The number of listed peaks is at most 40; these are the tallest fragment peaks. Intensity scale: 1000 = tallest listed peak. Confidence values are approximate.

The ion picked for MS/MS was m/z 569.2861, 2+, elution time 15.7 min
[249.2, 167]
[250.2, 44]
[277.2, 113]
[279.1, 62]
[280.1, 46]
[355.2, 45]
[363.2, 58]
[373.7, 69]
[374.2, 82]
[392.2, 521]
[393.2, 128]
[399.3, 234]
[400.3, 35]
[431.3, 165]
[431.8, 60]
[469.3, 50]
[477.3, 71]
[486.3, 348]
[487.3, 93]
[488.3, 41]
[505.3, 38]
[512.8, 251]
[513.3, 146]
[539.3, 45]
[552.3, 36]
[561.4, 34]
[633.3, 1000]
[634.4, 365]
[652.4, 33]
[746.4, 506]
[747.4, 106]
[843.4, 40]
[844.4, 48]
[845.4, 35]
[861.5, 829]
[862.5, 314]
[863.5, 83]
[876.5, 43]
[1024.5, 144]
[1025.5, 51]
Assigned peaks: 399.3: y3; 486.3: y4; 633.3: y5; 746.4: y6; 373.7: y6++; 861.5: y7; 431.3: y7++; 1024.5: y8; 512.8: y8++; 277.2: b2; 392.2: b3; 505.3: b4; 652.4: b5; 876.5: b7; 469.3: y4-NH3; 843.4: y7-H2O; 844.4: y7-NH3; 374.2: b3-H2O; 249.2: a2; 477.3: a4; 393.2: b3 iso1; 400.3: y3 iso1; 634.4: y5 iso1; 747.4: y6 iso1; 862.5: y7 iso1; 1025.5: y8 iso1
Candidate peptides:
1. LYDIFSHSR (prob. 0.90)
2. EM[Oxidation]DIKMINK (prob. 0.05)
Precursor error: -3.3 ppm
Intensity explained: 87%
Cleavages seen: 7 of 8

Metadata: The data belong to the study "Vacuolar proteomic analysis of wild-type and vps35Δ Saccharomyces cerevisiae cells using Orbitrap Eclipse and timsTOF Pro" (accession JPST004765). Organism(s): Saccharomyces cerevisiae. Recorded for this sample: strain: BY4741; material: isolated vacuoles; genotype: vps35 deletion; time: stationary phase. Digestion of the proteins employed trypsin. Fragment m/z values are accurate only to about 0.5.